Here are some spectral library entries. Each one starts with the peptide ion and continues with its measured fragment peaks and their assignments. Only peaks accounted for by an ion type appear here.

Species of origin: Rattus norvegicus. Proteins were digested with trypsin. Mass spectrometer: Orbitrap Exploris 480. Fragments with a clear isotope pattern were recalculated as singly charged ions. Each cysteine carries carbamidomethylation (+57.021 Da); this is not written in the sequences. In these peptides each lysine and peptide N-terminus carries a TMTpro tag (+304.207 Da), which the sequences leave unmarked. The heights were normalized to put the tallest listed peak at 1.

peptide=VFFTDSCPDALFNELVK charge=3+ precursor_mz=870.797
213.0867	0.228 <internal PD>
284.1230	0.514 <internal PDA>
404.2821	0.445 <b1>
451.3185	0.824 <y1>
550.3873	0.514 <y2>
663.4740	0.291 <y3>
698.4152	0.200 <b3>
799.4626	0.221 <b4>
914.4932	0.339 <b5>
1001.5236	0.212 <b6>
1161.5554	1.000 <b7>
Reliability: 99%